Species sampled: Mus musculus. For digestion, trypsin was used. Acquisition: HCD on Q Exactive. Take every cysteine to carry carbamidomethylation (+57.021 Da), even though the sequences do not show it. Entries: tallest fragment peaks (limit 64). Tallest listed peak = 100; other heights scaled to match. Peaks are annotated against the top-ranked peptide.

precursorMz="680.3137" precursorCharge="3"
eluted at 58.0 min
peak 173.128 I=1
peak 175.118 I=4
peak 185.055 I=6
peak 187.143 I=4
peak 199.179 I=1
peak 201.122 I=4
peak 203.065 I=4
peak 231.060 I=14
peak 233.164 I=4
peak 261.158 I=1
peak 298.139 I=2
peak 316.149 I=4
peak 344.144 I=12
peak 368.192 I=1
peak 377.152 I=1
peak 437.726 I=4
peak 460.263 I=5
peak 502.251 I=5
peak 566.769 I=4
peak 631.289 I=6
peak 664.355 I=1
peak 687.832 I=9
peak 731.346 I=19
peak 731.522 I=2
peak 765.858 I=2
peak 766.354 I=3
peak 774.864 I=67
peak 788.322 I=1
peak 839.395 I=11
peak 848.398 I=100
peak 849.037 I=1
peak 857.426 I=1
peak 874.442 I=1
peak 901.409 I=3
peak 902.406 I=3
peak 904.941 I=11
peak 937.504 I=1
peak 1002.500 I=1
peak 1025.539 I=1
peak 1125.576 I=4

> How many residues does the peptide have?
16 residues.

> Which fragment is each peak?
848.398 -> y13++, 774.864 -> y12++, 731.346 -> y11++, 231.060 -> b2, 344.144 -> b3, 839.395 -> y13-H2O++, 904.941 -> y14++, 687.832 -> y10++, 631.289 -> y9++, 460.263 -> y3, 502.251 -> y7++, 175.118 -> y1, 201.122 -> int(SL), 316.149 -> a3, 566.769 -> y8++, 437.726 -> y6++, 203.065 -> a2, 233.164 -> int(IF-CO), 766.354 -> y12-NH3++, 765.858 -> y12-H2O++, 874.442 -> y6, 261.158 -> int(IF), 857.426 -> y6-NH3, 173.128 -> int(SL-CO)

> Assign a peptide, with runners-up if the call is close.
  DDIFSSLEEEGK[+114.0429]DRER | confident, 99%